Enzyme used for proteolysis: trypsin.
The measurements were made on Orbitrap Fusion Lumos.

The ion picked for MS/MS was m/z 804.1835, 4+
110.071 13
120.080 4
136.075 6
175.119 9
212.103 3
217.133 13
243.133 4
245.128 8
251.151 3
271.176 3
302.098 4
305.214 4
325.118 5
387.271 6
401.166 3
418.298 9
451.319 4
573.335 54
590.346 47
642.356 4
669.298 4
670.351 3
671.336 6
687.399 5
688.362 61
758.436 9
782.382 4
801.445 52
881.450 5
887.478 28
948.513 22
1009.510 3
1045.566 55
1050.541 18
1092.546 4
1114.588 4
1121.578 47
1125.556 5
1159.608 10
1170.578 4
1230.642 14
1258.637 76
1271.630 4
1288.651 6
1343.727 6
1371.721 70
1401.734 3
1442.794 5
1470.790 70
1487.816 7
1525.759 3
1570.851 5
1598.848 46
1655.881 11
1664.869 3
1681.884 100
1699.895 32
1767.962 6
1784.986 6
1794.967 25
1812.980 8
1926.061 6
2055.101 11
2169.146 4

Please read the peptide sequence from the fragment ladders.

The precursor ion at m/z 804.1835 carries charge 4+, so its neutral mass is 3212.705 Da.

For the y series, read from the C-terminus and start from water plus a proton (19.018):
y1 175.119: +156.101 = R
y3 387.271: +212.152 = possibly L/I + V (order not shown)
y? 573.335: +186.064 = possibly W, or A + D, or E + G (order not shown)
y? 688.362: +115.027 = maybe D
y? 801.445: +113.083 = L/I
y? 948.513: +147.068 = F
y? 1045.566: +97.053 = P
y? 1159.608: +114.042 = N
y? 1288.651: +129.043 = E
y? 1401.734: +113.083 = L/I
Difference between MH+ and the last y ion: 1811.98 = a stretch of undetermined residues

b series read N-terminus first; origin at a proton (1.007):
b1 418.298: +417.291 = L/I with the terminal +304.21
b3 590.346: +172.048 = possibly D + G (order not shown)
b4 687.399: +97.053 = P
b5 758.436: +71.037 = A
b6 887.478: +129.042 = E
b7 1050.541: +163.063 = Y
b8 1121.578: +71.037 = A
b9 1258.637: +137.059 = H
b10 1371.721: +113.084 = L/I
b11 1470.790: +99.069 = V
b12 1598.848: +128.058 = Q
b13 1699.895: +101.047 = T
b14 1812.980: +113.085 = L/I
b15 1926.061: +113.081 = L/I
b16 2055.101: +129.040 = E
b17 2169.146: +114.045 = N

Combined: [TMTpro]-L<gap 172.048>PAEYAHLVQTLLENPFL<gap 115.027><gap 186.064><gap 212.152>R. These steps give only the mass of each gap. I and L are not distinguished.

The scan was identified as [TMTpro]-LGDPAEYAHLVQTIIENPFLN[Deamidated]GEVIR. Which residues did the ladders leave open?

GD accounts for the 172.048 gap (calc. 172.048).
N[Deamidated] accounts for the 115.027 gap (calc. 115.027).
GE accounts for the 186.064 gap (calc. 186.064).
VI accounts for the 212.152 gap (calc. 212.152).
Peptide mass: 3212.704 Da (calculated).

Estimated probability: 99%
Labelled peaks: 110.071: imm H, 120.080: imm F, 136.075: imm Y, 175.119: y1, 212.103: int. NP, 217.133: int. PF-28, 243.133: int. IE, 245.128: int. PF, 251.151: int. HL, 271.176: y2-17, 302.098: int. N[Deamidated]GE, 305.214: tag ion, 387.271: y3, 401.166: int. N[Deamidated]GEV, 418.298: b1, 573.335: y5, 590.346: b3, 669.298: int. PAEYAH, 670.351: y6-18, 671.336: y6-17, 687.399: b4, 688.362: y6, 758.436: b5, 801.445: y7, 887.478: b6, 948.513: y8, 1045.566: y9, 1050.541: b7, 1121.578: b8, 1159.608: y10, 1230.642: a9, 1258.637: b9, 1271.630: y11-17, 1288.651: y11, 1343.727: a10, 1371.721: b10, 1401.734: y12, 1442.794: a11, 1470.790: b11, 1570.851: a12, 1598.848: b12, 1681.884: b13-18, 1699.895: b13, 1784.986: a14, 1794.967: b14-18, 1812.980: b14, 1926.061: b15, 2055.101: b16, 2169.146: b17